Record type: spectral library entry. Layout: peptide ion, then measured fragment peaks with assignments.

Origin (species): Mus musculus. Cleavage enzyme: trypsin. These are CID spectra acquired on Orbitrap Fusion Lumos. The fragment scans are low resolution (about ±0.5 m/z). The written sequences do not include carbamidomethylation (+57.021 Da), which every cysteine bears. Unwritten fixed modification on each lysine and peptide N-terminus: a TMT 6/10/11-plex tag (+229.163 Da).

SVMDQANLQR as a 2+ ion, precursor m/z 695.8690
230.13 5
286.12 2 y2-NH3+
289.14 2
303.07 2
317.11 9 b1+
382.06 2
388.17 3 a2+
398.24 2
416.19 10 y3+ or b2+
431.31 2
472.19 1
513.20 2 y4-NH3+
530.25 3 y4+
544.79 3
547.28 8 b3+
565.26 2
601.31 5 y5+
606.94 2
615.26 1
642.63 1
650.89 5
661.28 3
662.35 100 b4+
663.36 8 b4+ iso1
664.29 2
674.12 2
674.92 2
678.31 3
679.47 2
680.78 2
687.08 18 p-H2O++
687.86 1
711.41 6 y6-H2O+
712.29 9 y6-NH3+
729.40 70 y6+
730.37 9 y6+ iso1
790.35 10 b5+
791.34 2 b5+ iso1
827.40 2
844.40 9 y7+
845.36 2 y7+ iso1
861.39 10 b6+
862.34 1 b6+ iso1
910.46 2
947.39 1
975.43 27 y8+ or b7+
976.39 6
1074.47 11 y9+
1075.50 2 y9+ iso1
1088.49 10 b8+
1089.50 2 b8+ iso1
1161.48 11
1162.58 2
1188.53 2
1215.53 2
1216.55 12 b9+
1217.56 5 b9+ iso1
1218.43 1
1232.56 11
1233.55 17
1234.53 8
1235.57 11
1236.59 8
1237.59 2
Conf.: secure, 99%

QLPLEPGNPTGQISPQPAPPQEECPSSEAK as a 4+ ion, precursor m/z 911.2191
376.29 6 y1+
424.40 11 y6++
447.30 10 y2+
471.35 8 b2+
481.19 4
504.40 5 y7++
576.32 5 y3+
652.30 6
663.32 5 y4+
681.42 17 b4+
682.45 7 b4+ iso1
741.30 5
765.36 6
779.24 4
788.23 45
789.04 13
794.63 100 y12++
795.52 34
809.47 5
810.53 58 b5+
811.49 31 b5+ iso1
812.45 6
822.72 4
831.62 10 b14++
832.50 5
847.43 25 y6+
848.46 12 y6+ iso1
852.48 8
853.42 5
878.67 27 y14++
879.64 20
931.14 9
944.64 5
977.49 5
981.59 5
982.57 5
991.29 59 y16++
992.15 30
1007.46 6 y7+
1019.29 5
1020.31 4
1028.29 13 b18++
1029.11 9
1034.74 60 y17++
1035.58 30
1077.51 4
1078.55 23 b8+
1079.54 14 b8+ iso1
1080.51 5
1090.20 6
1091.28 9 y18++
1092.14 7
1245.61 9
1246.58 10
1283.26 7
1318.71 5
1398.44 5
1399.26 5
1574.80 6 b13+
1575.83 9
1576.82 4
1661.89 5 b14+
1662.82 8
1663.89 4
Conf.: secure, 99%